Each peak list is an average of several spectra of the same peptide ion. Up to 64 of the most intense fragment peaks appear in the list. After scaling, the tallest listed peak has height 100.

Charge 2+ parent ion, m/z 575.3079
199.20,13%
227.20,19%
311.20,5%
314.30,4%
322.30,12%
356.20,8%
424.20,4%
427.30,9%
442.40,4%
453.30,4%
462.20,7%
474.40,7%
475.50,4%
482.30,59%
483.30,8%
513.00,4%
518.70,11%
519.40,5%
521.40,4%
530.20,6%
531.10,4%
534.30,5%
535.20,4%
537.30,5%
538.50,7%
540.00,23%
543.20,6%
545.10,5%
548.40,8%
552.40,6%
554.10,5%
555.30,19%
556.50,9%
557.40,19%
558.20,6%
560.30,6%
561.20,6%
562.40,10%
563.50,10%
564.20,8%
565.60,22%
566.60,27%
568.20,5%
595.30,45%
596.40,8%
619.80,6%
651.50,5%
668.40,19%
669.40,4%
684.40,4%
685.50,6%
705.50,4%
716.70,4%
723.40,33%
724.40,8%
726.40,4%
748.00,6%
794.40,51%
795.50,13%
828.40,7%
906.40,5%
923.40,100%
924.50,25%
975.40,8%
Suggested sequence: ILEAQIC[Carbamidomethyl]FR
Reliability: 0.99
Bonds covered: 8 of 8
Protein: Putative coatomer subunit alpha (SPBPJ4664.04, Q96WV5)
Location: 1012-1020
Protein's organism: Schizosaccharomyces pombe
Interpreted peaks:
199.20	a2
227.20	b2
322.30	y2
356.20	b3
427.30	b4
462.20	y7(2+)
482.30	y3
483.30	y3+i
518.70	y8(2+)
537.30	b5-H2O
555.30	b5
566.60	p-H2O(2+)
595.30	y4
596.40	y4+i
668.40	b6
669.40	b6+i
723.40	y5
724.40	y5+i
794.40	y6
795.50	y6+i
828.40	b7
906.40	y7-NH3
923.40	y7
924.50	y7+i
975.40	b8

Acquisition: In terms of species, the sample is from Schizosaccharomyces pombe. Fragmentation used: CID. Fragment tolerance: 0.5 m/z.